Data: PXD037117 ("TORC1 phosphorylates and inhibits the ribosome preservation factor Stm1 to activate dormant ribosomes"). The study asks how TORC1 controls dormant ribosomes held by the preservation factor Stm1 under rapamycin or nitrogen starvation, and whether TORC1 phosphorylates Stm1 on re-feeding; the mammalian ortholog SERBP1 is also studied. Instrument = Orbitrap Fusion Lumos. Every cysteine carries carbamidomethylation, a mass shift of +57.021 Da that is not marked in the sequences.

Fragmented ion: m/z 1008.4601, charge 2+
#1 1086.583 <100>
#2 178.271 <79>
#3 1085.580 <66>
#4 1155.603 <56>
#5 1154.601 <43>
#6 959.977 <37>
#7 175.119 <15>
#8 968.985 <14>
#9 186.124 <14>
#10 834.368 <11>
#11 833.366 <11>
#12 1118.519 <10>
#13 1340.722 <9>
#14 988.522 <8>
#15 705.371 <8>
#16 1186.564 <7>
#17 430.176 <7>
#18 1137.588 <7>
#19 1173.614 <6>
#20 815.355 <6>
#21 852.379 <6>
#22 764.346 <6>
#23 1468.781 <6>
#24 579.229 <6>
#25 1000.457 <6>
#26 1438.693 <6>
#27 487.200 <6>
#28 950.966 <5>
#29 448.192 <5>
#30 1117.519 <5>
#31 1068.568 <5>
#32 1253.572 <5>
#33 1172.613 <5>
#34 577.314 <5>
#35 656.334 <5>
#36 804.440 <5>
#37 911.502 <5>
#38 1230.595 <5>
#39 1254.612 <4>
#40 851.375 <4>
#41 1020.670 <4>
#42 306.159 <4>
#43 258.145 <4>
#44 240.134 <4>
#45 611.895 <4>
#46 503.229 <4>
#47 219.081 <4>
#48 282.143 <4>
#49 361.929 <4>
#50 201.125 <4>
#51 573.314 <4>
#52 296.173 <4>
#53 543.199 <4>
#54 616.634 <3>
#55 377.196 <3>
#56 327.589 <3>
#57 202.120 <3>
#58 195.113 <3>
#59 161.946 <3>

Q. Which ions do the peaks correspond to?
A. 175.119 -> y(1) +R, 306.159 -> y(2) +M, 377.196 -> y(3) +A, 577.314 -> y(5) +SL, 705.371 -> y(6) +Q, 804.440 -> y(7) +V, 988.522 -> y(9) +PS, 1085.580 -> y(10) +P, 219.081 -> b(2) +MS, 579.229 -> b(6), 764.346 -> b(8) +GK, 1154.601 -> y(11)-H3PO4, 833.366 -> b(9)-H3PO4, 282.143 -> int PPS, 834.368 -> b(9)-H3PO4 isotope, 1155.603 -> y(11)-H3PO4 isotope

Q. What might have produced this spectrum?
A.
1) MSMTGAGKS(ph)PPSVQSLAMR 0.99

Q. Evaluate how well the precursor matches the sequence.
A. The m/z should be 1008.4593 in theory, so the error is +0.8 ppm.

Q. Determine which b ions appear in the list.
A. b2, b6 and b8.

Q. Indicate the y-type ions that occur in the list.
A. y1, y2, y3, y5, y6, y7, y9 and y10.

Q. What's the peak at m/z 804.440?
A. m/z 804.440 = y(7); the last 7 residues (VQSLAMR), charge 1+.